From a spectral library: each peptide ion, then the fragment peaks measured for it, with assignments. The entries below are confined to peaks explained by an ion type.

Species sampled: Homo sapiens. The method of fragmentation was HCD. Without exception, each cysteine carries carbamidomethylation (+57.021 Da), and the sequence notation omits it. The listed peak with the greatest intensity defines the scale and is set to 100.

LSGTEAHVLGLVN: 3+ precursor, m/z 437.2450
110.072 12 imm H
141.066 3 internal GT-H2O
159.076 4 internal GT
173.128 28 a2
201.123 15 b2
209.104 8 internal AH
237.135 5 internal HV
376.232 30 y7++
402.245 16 y4
411.750 17 y8++
467.267 9 y9-H2O++
476.272 7 y9++
476.775 7 y9++ isotope
515.330 62 y5
517.791 4 y10-H2O++
518.289 5 y10-NH3++
526.795 10 y10++
546.300 11 y11-H2O++
546.801 12 y11-NH3++
555.310 38 y11++
555.808 44 y11++ isotope
589.817 21 y12-H2O++
590.318 23 y12-NH3++
598.822 78 y12++
599.323 100 y12++ isotope
614.397 66 y6
751.457 62 y7
795.401 3 b8
822.493 29 y8
951.537 11 y9
Reliability: 0.90

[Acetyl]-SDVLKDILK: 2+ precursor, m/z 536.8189
129.103 51 y1-H2O
130.051 3 b1
130.087 57 y1-NH3
147.113 67 y1
187.109 23 internal DV-CO
201.124 8 internal DI-CO
215.103 7 internal DV
227.067 42 b2-H2O
229.119 11 internal DI
242.188 18 y2-H2O
244.130 14 internal KD
245.078 9 b2
260.198 26 y2
316.152 46 a3
342.203 11 internal DIL
344.147 93 b3
357.215 33 internal LKD
365.249 6 y6++
373.282 32 y3
414.785 20 y7++
457.232 21 b4
470.300 44 y4-H2O
472.296 15 y8++
488.311 35 y4
527.813 3 prec-H2O++
598.394 8 y5-H2O
616.406 64 y5
682.342 14 b6-H2O
700.355 79 b6
711.481 9 y6-H2O
729.490 100 y6
785.439 8 a7
813.438 36 b7
828.560 12 y7
943.590 10 y8
Reliability: 0.99

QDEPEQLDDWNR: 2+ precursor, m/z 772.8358
159.091 3 imm W
175.119 20 y1
199.108 12 internal EP-CO
209.093 7 internal EP-H2O
216.097 4 a2
226.082 22 b2-H2O
227.066 24 b2-NH3
227.103 32 internal EP
244.093 38 b2
272.135 4 y2-NH3
289.162 10 y2
355.124 33 b3-H2O
355.162 28 internal PEQ
356.108 13 b3-NH3
373.135 38 b3
458.216 3 y3-NH3
475.241 43 y3
577.765 4 y9-H2O++
578.261 18 y9-NH3++
582.204 4 b5-NH3
586.771 40 y9++
590.269 33 y4
705.295 53 y5
763.827 67 prec-H2O++
818.380 40 y6
928.435 3 y7-H2O
929.403 17 y7-NH3
946.433 33 y7
1057.469 4 y8-H2O
1075.484 16 y8
1155.514 3 y9-NH3
1172.532 100 y9
1301.574 13 y10
Reliability: 0.99